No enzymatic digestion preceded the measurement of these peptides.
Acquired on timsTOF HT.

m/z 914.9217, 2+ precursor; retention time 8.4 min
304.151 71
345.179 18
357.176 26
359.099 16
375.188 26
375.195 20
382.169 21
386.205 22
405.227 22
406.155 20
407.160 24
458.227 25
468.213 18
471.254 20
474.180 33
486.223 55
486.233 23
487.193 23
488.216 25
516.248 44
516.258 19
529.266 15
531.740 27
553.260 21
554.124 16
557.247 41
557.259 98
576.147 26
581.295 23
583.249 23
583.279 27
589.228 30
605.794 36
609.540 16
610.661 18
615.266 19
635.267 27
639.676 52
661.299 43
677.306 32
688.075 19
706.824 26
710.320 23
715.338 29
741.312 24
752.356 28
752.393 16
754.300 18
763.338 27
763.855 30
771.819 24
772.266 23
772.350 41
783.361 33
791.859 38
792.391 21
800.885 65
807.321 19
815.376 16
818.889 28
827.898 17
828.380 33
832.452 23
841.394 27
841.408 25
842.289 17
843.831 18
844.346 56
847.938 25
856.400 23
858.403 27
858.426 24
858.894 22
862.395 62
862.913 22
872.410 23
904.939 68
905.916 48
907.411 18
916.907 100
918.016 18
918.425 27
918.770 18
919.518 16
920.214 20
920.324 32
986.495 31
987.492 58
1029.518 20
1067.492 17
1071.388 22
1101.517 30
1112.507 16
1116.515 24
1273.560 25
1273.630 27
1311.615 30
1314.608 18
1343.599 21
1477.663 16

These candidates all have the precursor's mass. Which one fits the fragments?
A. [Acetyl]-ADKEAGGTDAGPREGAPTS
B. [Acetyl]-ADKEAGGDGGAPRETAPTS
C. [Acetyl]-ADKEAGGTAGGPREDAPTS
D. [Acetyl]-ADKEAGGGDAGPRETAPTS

[Acetyl]-ADKEAGGGDAGPRETAPTS, listed as D.

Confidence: 99%
Explained peaks:
* 557.259 = b5+
* 304.151 = y3+
* 800.885 = y17++
* 862.395 = b18++
* 486.223 = b4+
* 905.916 = precursor-H2O++
* 677.306 = b14++
* 986.495 = y10+
* 1101.517 = y11+
* 858.403 = y18++
* 763.338 = b16++
* 357.176 = b3+
* 375.188 = y4+
* 458.227 = y9++
* 841.408 = y8-NH3+
* 858.426 = y8+
* 710.320 = b8-H2O+
* 386.205 = int. KEAG
* 1343.599 = y15+
* 468.213 = b4-H2O+
* 529.266 = a5+